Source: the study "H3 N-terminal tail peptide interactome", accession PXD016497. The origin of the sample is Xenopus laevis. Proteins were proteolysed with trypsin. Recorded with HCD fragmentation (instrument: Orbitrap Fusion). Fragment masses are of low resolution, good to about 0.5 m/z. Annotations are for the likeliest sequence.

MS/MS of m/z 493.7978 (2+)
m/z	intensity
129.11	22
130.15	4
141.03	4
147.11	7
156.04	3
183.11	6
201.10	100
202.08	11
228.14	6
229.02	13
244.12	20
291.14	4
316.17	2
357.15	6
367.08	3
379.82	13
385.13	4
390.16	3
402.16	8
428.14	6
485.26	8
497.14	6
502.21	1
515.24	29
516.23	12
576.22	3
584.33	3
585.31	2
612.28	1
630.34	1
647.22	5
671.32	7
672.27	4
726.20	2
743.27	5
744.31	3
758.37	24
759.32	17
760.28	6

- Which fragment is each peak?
  201.10  a2
758.37  y7
129.11  y1-H2O
244.12  y2
379.82  y7++
229.02  b2
485.26  y4
147.11  y1
671.32  y6
357.15  y3
743.27  b7
385.13  b4-H2O
584.33  y5
744.31  b7 13C
316.17  b3
612.28  b6-H2O
630.34  b6
502.21  b5

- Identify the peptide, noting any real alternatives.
  DISSVKIPK (confidence 0.99)

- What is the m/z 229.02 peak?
  The annotation at m/z 229.02 is b2, which stands for the first 2 residues (DI), charge 1+.

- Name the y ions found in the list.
  y1, y2, y3, y4, y5, y6 and y7.